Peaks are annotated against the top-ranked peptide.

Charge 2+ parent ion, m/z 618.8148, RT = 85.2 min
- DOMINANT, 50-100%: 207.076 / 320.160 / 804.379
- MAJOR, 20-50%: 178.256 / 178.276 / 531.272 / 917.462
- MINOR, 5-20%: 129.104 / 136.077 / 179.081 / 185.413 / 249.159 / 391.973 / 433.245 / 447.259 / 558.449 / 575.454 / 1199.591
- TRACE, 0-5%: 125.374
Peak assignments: y4 531.272, y6 804.379, y7 917.462, b1 207.076, b2 320.160, b3 433.245, a1 179.081, Imm-Y 136.077
Candidates, best first:
  [Carbamyl]-YIIWSPVC[Carbamidomethyl]R, probability 0.90
Cleavages seen: 4 of 8
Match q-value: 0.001
Protein: Glutathione peroxidase 1 (Gpx1, P11352)
Residues: 147-155
Precursor neutral mass: 1235.615 Da
Order taken from the database: W4-S5, P6-R9

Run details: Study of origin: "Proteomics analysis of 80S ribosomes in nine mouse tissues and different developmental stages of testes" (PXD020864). Taxon: Mus musculus. Experimental condition: material: kidney; time: adult; extract: 80S ribosome (monosome) proteins. The proteins had been digested by trypsin. Fragmentation by HCD; spectra measured on Orbitrap Fusion Lumos.